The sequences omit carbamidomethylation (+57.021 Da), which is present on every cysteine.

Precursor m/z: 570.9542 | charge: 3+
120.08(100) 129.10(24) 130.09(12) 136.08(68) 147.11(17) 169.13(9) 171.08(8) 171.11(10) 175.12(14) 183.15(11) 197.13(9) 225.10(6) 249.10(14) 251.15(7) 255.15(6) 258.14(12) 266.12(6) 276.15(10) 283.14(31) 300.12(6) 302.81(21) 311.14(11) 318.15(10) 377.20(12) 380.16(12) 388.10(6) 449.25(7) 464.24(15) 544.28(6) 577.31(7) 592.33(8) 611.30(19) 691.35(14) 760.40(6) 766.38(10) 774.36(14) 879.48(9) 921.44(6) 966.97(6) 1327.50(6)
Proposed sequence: TPIHQNVFYFSTEK
ID confidence: very high, 99%
Mods: none | Molecular formula: C80H115N19O23 | Calculated mass: 1709.8413 Da | Precursor error: -0.3 ppm | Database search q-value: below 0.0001 | Protein: DNA gyrase subunit B (gyrB, B4F0U8) | Position in protein: 234-247 | Measured neutral mass: 1709.841 Da | Stretches of unproven order: T1-H4
Ions assigned: 147.11 y1, 276.15 y2, 377.20 y3, 464.24 y4, 611.30 y5, 774.36 y6, 921.44 y7, 449.25 b4, 577.31 b5, 691.35 b6, 129.10 y1-H2O, 130.09 y1-NH3, 258.14 y2-H2O, 171.11 a2, 251.15 internal IH, 266.12 internal HQ, 283.14 internal FY-CO, 311.14 internal FY, 380.16 internal HQN, 120.08 imm. F, 136.08 imm. Y

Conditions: Species listed for the study: Candida albicans and Proteus mirabilis HI4320. Conditions of this sample: strain: HI4320; medium: KBM cell culture medium; treatment: none (unconditioned medium); time: 5 h. Proteins were digested with trypsin. Acquired on Q Exactive HF.